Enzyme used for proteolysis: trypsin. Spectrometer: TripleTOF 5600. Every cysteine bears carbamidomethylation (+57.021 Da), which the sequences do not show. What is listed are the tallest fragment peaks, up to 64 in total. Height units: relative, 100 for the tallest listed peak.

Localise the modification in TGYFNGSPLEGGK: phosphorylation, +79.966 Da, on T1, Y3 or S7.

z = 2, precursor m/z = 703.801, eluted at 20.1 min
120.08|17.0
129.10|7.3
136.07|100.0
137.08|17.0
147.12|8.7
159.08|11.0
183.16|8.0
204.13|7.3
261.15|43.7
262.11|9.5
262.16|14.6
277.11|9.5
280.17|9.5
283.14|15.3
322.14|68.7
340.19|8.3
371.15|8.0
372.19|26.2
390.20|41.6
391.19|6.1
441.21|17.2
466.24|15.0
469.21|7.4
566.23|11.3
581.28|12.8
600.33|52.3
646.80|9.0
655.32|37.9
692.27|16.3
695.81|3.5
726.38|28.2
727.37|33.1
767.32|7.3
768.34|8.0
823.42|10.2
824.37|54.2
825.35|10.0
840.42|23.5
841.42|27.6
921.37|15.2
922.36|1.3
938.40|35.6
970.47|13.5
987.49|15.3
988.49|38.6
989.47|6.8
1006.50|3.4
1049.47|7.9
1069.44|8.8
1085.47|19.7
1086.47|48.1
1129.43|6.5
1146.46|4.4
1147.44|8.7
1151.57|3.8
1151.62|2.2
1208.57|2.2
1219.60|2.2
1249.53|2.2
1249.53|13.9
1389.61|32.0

The position is S7, as in TGYFNGS(ph)PLEGGK. The assignment to S7 agrees with b3 at 322.14, y8 at 824.37 and y9 at 938.40, while the assignment to Y3 does not. The site that agrees with b3 at 322.14, y8 at 824.37 and y9 at 938.40 is S7 and not T1.

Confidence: high, 99%
Ion assignments: 204.13 = y2, 261.15 = y3, 390.20 = y4, 600.33 = y6, 767.32 = y7, 824.37 = y8, 938.40 = y9, 1085.47 = y10, 322.14 = b3, 469.21 = b4, 1146.46 = b10, 372.19 = y4-H2O, 726.38 = y8-H3PO4, 840.42 = y9-H3PO4, 921.37 = y9-NH3, 987.49 = y10-H3PO4, 566.23 = b5-NH3, 1129.43 = b10-NH3, 340.19 = internal PLE, 120.08 = imm F, 136.07 = imm Y